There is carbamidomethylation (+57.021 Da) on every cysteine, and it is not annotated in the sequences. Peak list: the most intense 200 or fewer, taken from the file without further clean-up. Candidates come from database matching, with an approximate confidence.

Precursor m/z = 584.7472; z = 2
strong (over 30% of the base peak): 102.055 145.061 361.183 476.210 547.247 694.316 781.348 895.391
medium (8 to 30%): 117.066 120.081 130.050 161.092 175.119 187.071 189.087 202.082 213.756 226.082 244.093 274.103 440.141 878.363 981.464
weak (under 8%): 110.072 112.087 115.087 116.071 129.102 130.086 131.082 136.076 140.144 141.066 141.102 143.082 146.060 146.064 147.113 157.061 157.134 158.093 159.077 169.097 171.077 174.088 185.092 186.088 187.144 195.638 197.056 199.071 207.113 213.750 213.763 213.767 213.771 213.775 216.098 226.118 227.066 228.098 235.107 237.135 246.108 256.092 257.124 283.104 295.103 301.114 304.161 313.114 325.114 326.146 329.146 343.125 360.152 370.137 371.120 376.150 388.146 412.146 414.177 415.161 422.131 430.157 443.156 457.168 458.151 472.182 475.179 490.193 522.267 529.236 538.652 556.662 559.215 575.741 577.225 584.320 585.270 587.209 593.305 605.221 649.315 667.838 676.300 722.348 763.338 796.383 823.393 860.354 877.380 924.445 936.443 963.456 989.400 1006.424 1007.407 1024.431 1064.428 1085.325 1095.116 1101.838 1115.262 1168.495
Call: SGENSFADGER (very strong)
Monoisotopic mass: 1167.4792 Da
Intensity explained: 72%
Precursor neutral mass: 1167.480 Da
Order taken from the database: S1-G2
Fragment matches:
ion	m/z
immonium E	102.06
immonium R-NH3	112.09
a2+	117.07
immonium F	120.08
b2+	145.06
b2+ iso1	146.06
y1-NH3+	158.09
int GE-CO	159.08
int NS-CO	174.09
y1+	175.12
int GE	187.07
int NS	202.08
int SF-CO	207.11
int EN-CO	216.10
int EN-H2O	226.08
int SF	235.11
int EN	244.09
a3+	246.11
b3-H2O+	256.09
b3+	274.10
int GEN-H2O	283.10
int GEN	301.11
y2+	304.16
a4+	360.15
y3+	361.18
b4-H2O+	370.14
b4-NH3+	371.12
b4+	388.15
b5-H2O+	457.17
b5-NH3+	458.15
b5+	475.18
y4+	476.21
y5-H2O+	529.24
y5+	547.25
parent-H2O++	575.74
b6-NH3+	605.22
y6-H2O+	676.30
y6+	694.32
y7-H2O+	763.34
y7+	781.35
y8-H2O+	877.38
y8-NH3+	878.36
y8+	895.39
y9-H2O+	1006.42
y9-NH3+	1007.41
y9+	1024.43
y10-NH3+	1064.43

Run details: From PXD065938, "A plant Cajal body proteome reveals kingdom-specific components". The biological source of the sample is Nicotiana benthamiana. The sample: material: leaf; extract: streptavidin-enriched biotinylated proteins; treatment: biotin labelling; method: Q Exactive HF, top7; pooled peak list. The digesting enzyme was trypsin. The software merged each recognised isotope cluster into one peak at charge 1.